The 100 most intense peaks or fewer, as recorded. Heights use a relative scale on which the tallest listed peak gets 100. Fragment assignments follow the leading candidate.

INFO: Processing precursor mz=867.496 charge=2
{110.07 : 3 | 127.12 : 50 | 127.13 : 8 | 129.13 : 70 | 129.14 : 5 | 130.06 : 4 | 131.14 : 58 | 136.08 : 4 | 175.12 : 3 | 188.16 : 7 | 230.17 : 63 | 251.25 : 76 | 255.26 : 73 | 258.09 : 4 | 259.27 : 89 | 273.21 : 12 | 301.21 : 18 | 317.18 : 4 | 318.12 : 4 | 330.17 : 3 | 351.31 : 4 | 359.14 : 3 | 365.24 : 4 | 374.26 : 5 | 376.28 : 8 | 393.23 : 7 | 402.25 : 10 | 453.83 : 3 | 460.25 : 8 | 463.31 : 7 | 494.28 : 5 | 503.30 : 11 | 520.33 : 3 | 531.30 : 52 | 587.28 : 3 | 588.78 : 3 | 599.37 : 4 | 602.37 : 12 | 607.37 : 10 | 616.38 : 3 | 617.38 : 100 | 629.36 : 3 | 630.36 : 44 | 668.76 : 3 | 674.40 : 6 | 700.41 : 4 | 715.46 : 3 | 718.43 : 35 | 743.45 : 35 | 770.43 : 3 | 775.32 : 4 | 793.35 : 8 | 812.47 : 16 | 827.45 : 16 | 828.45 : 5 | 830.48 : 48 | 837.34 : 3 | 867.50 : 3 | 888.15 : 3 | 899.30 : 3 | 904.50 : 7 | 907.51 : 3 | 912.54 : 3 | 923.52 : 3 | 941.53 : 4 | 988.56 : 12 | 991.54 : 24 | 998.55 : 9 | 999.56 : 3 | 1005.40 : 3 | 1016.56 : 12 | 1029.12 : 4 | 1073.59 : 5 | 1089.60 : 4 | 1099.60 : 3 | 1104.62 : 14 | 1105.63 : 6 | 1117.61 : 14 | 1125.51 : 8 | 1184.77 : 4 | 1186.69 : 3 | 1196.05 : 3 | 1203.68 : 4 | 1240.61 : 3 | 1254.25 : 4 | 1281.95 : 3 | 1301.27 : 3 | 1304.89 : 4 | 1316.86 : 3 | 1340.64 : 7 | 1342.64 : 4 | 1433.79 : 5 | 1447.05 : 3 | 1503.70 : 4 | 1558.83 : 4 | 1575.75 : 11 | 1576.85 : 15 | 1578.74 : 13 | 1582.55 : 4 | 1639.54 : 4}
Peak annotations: y1 at 376.28, y2 at 463.31, y3 at 520.33, y4 at 617.38, y5 at 718.43, y6 at 904.50, y7 at 991.54, y8 at 1104.62, y9 at 1203.68, y11 at 1433.79, b1 at 301.21, b2 at 402.25, b3 at 531.30, b4 at 630.36, b5 at 743.45, b6 at 830.48, b7 at 1016.56, b8 at 1117.61, y4-H2O at 599.37, y5-H2O at 700.41, b6-H2O at 812.47, b7-H2O at 998.55, b8-H2O at 1099.60, a1 at 273.21, a2 at 374.26, a3 at 503.30, a4 at 602.37, a5 at 715.46, a7 at 988.56, prec^2+ at 867.50, int TEV at 330.17, intact tag at 230.17, reporter at 127.12, reporter at 127.13, reporter at 129.13, reporter at 129.14, reporter at 131.14, b7-H2O 13C at 999.56, y8 13C at 1105.63
Likeliest peptide: [TMT6plex]-ATEVLSWTPGSK[TMT6plex] (prob. 99%)
Chemical formula: C73[13C]8H130N16[15N]2O23
Calculated monoisotopic mass: 1732.9765 Da
Intensity explained: 61%
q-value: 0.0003
Order not shown by the fragments: none

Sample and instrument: Sample: Mytilus galloprovincialis. Sample conditions: run type: fraction series; material: gills; mixed conditions: control, solvent control (acetone) and TDCPP 10 µg/L at 7 and 28 days; extract: high pH reversed-phase peptide fraction; fraction: fraction 6. Digest: trypsin. Spectrometer: LTQ Orbitrap Elite.